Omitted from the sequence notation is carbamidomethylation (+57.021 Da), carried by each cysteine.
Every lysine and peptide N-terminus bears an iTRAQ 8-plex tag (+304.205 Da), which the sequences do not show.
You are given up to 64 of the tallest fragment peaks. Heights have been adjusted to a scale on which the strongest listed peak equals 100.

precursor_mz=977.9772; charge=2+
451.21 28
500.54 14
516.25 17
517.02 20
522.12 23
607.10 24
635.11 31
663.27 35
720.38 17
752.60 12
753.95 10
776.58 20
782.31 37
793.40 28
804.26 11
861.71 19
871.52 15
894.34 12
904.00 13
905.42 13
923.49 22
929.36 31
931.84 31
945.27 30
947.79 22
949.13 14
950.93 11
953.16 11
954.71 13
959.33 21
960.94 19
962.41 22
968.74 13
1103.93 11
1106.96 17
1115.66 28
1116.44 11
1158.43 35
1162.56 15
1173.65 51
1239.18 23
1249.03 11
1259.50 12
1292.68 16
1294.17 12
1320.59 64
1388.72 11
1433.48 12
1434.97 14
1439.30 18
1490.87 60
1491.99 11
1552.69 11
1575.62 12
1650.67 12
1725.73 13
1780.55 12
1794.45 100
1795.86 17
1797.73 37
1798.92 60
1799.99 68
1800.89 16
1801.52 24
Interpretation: CGIFGYCNYLVER
Probability correct: 0.99
Other contenders: none in contention
Modifications: only the fixed ones; Chemical formula: C80[13C]7H131N22[15N]O24S2; Precursor mass error: +0.7 ppm; Intensity explained: 25%; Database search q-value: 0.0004; Observed mass: 1953.940 Da; Order taken from the database: G5-C7, N8-Y9, V11-R13
Ions assigned:
y10	1320.59
y12	1490.87
y9	1173.65
b4	782.31
b3	635.11
y6	793.40
b2	522.12
y4	516.25
b7	1162.56
b8-NH3	1259.50
y11	1433.48
y12 isotope	1491.99
b10	1552.69

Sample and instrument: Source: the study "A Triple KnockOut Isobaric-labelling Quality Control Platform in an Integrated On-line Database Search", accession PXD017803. The sample is from Saccharomyces cerevisiae. Proteolysis: trypsin. Frag. method: CID. Fragments were measured at unit resolution, so match them within 0.5 m/z.